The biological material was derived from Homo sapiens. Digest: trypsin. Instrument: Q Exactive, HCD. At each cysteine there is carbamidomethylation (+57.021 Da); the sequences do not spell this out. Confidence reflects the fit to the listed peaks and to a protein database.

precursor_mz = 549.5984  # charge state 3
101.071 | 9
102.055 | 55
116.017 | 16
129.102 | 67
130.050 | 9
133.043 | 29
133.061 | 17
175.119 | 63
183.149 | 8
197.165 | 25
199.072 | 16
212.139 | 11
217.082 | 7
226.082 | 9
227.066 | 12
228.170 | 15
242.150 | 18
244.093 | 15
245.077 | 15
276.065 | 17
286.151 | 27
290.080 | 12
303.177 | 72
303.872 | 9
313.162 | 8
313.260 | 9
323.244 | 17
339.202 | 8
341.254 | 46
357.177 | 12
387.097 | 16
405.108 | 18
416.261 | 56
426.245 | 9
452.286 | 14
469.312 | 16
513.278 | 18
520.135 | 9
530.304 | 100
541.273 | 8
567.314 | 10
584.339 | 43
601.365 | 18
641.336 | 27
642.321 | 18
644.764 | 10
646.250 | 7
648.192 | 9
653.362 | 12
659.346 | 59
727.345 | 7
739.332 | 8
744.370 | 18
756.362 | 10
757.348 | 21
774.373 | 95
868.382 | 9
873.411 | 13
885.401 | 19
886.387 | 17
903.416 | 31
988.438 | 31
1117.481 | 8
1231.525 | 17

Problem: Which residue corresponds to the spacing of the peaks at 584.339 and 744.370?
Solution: A residue mass of 160.031, that of cysteine (C) with carbamidomethylation, matches the observed gap of 160.031.

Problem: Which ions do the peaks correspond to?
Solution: 175.12: y(1) +R, 303.18: y(2) +Q, 416.26: y(3) +I, 530.30: y(4) +N, 659.35: y(5) +E, 774.37: y(6) +D, 903.42: y(7) +E, 228.17: b(2) +KV, 341.25: b(3) +I, 469.31: b(4) +Q, 584.34: b(5) +D, 744.37: b(6) +C, 873.41: b(7) +E, 988.44: b(8) +D, 1117.48: b(9) +E, 1231.53: b(10) +N, 286.15: y(2)-NH3, 513.28: y(4)-NH3, 641.34: y(5)-H2O, 642.32: y(5)-NH3, 756.36: y(6)-H2O, 757.35: y(6)-NH3, 885.40: y(7)-H2O, 886.39: y(7)-NH3, 644.76: y(10)-H2O++, 323.24: b(3)-H2O, 452.29: b(4)-NH3, 567.31: b(5)-NH3, 727.35: b(6)-NH3, 313.26: a(3), 217.08: internal ED-CO, 227.07: internal ED-H2O, 242.15: internal IQ, 244.09: internal QD, 245.08: internal ED, 276.07: internal DC, 290.08: internal CE, 357.18: internal IQD, 387.10: internal DCE-H2O, 405.11: internal DCE, 520.14: internal DCED, 101.07: immonium Q, 102.06: immonium E, 133.04: immonium C(cam)

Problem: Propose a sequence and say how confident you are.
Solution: KVIQDCEDENIQR
Probability correct: 99%